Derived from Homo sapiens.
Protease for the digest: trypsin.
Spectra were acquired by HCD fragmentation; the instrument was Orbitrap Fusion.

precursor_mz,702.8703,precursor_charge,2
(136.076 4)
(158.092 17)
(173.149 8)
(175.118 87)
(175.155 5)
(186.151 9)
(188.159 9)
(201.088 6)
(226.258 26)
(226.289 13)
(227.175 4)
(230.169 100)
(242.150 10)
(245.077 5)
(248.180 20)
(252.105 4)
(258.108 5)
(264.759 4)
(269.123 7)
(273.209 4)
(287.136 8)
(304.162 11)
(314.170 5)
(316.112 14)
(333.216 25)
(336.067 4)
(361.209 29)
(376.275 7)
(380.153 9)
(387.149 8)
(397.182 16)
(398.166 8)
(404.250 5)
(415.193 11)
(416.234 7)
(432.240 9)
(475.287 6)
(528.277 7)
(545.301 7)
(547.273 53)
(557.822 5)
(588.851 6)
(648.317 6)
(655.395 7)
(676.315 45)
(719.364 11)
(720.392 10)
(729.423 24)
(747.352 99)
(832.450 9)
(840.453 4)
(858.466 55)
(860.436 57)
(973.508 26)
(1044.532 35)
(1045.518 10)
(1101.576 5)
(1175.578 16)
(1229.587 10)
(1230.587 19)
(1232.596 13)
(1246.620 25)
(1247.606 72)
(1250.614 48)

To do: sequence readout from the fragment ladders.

Neutral precursor mass: 1403.726 Da, from m/z 702.8703 at charge 2+.

The y-ion series, read from the C-terminus, with a start of 19.018 (water plus a proton):
y1 175.118: +156.100 = R
y2 304.162: +129.044 = E
y4 545.301: +241.139 = a gap, perhaps L/I + Q
y6 729.423: +184.122 = a gap, perhaps A + L/I
y7 858.466: +129.043 = E
y ion 1044.532: +186.066 = a gap, perhaps W, or A + D, or E + G
Subtracting the last y ion from MH+: 360.20 = M with the terminal +229.16

Series: b; read from: N-terminus; start: a proton (1.007):
b1 361.209: +360.202 = M with the terminal +229.16
b ion 547.273: +186.064 = a gap, perhaps W, or A + D, or E + G
b ion 676.315: +129.042 = E
b ion 747.352: +71.037 = A
b ion 860.436: +113.084 = L/I
b ion 1101.576: +241.140 = a gap, perhaps L/I + Q
End of the b ladder to MH+ - H2O: 285.15 = a gap, perhaps E + R, or V + W

These singly charged ions give only part of the sequence: (tmt)-M[gap 186.064]EAL[gap 241.140]ER. Any L could be I.

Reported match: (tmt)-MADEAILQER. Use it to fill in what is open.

The gap of 186.064 is AD, calculated 186.064.
The gap of 241.140 is LQ, calculated 241.143.
Whole peptide: calculated 1403.728 Da, measured 1403.726.

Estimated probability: 0.99
Identified fragments:
158.092 → y1-NH3
175.118 → y1
201.088 → int(EA)
227.175 → int(IL)
230.169 → cleaved tag
242.150 → int(LQ)
245.077 → int(DE)
258.108 → int(QE)
287.136 → y2-NH3
304.162 → y2
314.170 → int(EAI)
316.112 → int(ADE)
333.216 → a1
361.209 → b1
387.149 → int(ADEA)
404.250 → a2
415.193 → y3-NH3
528.277 → y4-NH3
545.301 → y4
547.273 → b3
648.317 → a4
676.315 → b4
729.423 → y6
747.352 → b5
840.453 → y7-H2O
858.466 → y7
860.436 → b6
1044.532 → y9
1101.576 → b8